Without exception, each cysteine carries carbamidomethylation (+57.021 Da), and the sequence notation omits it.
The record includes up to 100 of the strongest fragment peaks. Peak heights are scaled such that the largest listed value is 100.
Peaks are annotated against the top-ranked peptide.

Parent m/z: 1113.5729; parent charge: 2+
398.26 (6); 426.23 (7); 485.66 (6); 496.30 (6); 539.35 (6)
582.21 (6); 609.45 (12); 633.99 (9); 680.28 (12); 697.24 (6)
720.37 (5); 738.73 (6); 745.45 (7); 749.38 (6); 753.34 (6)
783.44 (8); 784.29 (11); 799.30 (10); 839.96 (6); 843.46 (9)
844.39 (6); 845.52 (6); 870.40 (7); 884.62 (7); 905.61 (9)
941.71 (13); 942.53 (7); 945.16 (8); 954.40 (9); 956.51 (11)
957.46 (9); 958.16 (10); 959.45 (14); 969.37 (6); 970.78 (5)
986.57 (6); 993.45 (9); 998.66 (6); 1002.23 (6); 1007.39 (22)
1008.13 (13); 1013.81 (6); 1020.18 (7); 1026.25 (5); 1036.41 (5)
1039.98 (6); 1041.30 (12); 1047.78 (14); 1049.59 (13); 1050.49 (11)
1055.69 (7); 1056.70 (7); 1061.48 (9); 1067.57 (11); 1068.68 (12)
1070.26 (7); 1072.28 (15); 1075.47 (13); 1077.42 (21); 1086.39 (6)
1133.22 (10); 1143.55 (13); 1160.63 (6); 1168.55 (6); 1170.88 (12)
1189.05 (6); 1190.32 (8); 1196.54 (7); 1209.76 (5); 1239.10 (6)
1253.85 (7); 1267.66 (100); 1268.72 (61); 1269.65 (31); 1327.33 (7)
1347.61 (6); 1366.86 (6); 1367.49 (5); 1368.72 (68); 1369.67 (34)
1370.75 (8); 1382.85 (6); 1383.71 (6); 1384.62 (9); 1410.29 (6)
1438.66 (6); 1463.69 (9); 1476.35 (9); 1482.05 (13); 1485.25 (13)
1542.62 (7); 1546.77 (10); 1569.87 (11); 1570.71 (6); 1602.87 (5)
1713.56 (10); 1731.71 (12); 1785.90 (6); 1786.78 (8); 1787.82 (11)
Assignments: y4 (496.30), y5 +L (609.45), y6 +A (680.28), y7 +Y (843.46), y8 +L (956.51), y9 +V (1055.69), y11 +PD (1267.66), y12 +T (1368.72), y16 (1785.90), y18^2+ +LD (1007.39), b7 (745.45), b9 +LT (959.45), b14 (1546.77), b17 +ALG (1787.82), y13-H2O (1463.69), a11 (1143.55), y7 iso1 (844.39), y11 iso1 (1268.72), y12 iso1 (1369.67), y16 iso1 (1786.78)
Interpretation: VILDGCSLTPDVLYALGYEK (prob. 99%)
PTMs: only the fixed ones
Error: +1.0 ppm
Intensity explained: 39%
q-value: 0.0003
Stretches of unproven order: V1-I2, L3-D4, G5-S7, P10-D11, Y18-K20

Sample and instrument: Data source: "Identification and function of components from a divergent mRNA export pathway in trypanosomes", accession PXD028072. Origin (species): Trypanosoma cruzi Dm28c. Experimental condition: strain: Dm28c; genotype: wild type. Proteins were digested with trypsin. The mass spectrometer used for acquisition was LTQ Orbitrap XL ETD. Low-resolution MS/MS; allow 0.5 m/z on fragment masses.